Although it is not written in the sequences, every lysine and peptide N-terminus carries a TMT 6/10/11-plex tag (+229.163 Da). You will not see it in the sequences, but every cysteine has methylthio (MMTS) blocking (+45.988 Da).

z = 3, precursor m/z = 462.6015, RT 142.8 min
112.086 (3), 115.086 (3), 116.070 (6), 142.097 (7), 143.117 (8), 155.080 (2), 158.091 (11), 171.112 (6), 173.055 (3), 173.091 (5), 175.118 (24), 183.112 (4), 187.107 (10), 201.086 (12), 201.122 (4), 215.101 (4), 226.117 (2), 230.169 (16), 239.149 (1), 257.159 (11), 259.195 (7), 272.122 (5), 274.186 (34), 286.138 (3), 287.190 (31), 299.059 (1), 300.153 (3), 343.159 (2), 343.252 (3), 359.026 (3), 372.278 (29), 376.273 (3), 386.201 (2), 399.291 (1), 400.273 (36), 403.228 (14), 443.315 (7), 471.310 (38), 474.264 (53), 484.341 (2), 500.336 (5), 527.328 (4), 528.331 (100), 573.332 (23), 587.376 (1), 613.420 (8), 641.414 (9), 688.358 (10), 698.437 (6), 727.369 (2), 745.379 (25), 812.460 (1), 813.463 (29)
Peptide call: GIAGLGDVAEVR - confident, 99%
Theoretical neutral mass: 1384.7877 Da; Mass error: -3.6 ppm; Intensity explained: 93%; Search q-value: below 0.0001; Order taken from the database: none
Interpreted peaks:
175.12: y(1)
274.19: y(2)
403.23: y(3)
474.26: y(4)
573.33: y(5)
688.36: y(6)
745.38: y(7)
287.19: b(1)
400.27: b(2)
471.31: b(3)
528.33: b(4)
641.41: b(5)
698.44: b(6)
813.46: b(7)
158.09: y(1)-17
257.16: y(2)-17
386.20: y(3)-17
727.37: y(7)-18
259.20: a(1)
372.28: a(2)
443.32: a(3)
500.34: a(4)
613.42: a(5)
143.12: internal GL-28
171.11: internal GL
173.06: internal GD
173.09: internal AE-28
187.11: internal DV-28
201.09: internal AE
215.10: internal DV
272.12: internal GDV
286.14: internal LGD
300.15: internal VAE
343.16: internal GLGD
112.09: Imm-R-17
230.17: intact tag

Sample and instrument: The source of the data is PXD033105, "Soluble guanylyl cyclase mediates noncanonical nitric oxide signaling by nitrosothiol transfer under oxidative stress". Organisms in this study: Mus musculus and Rattus norvegicus. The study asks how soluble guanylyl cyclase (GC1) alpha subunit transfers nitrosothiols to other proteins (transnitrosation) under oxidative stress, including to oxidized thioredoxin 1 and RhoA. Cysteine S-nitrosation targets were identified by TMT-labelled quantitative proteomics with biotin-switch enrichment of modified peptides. Enzymatic digestion was performed using trypsin. The spectra were recorded on Q Exactive HF.